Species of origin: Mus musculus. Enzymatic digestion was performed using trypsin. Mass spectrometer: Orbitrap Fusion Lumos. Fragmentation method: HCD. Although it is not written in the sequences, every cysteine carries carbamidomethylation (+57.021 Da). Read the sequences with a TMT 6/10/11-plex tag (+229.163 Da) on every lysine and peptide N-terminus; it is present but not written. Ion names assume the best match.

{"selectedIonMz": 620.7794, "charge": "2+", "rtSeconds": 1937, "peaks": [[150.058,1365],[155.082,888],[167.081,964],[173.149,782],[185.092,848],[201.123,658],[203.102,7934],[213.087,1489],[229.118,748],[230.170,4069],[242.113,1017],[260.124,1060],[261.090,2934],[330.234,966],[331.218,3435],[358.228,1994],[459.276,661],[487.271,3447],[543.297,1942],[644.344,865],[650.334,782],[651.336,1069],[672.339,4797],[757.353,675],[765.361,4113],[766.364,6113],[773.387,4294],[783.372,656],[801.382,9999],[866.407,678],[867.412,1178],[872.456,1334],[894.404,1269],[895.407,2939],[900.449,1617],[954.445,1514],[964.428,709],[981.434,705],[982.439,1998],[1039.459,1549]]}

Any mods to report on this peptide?
No, there is none to report.

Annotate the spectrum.
203.102	y(2)
260.124	y(3)
358.228	b(1)
487.271	b(2)
650.334	b(3)
765.361	b(4)
894.404	b(5)
981.434	b(6)
185.092	y(2)-18
242.113	y(3)-18
330.234	a(1)
459.276	a(2)
866.407	a(5)
230.170	cleaved tag

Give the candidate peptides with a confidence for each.
QEYDESGPS (confidence 99%)

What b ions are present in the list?
b1, b2, b3, b4, b5 and b6.

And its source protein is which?
Actin, cytoplasmic 2 (Actg1, P63260), residues 360 to 368 (not unique: other genes encoding it, 1).

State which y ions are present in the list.
y2 and y3.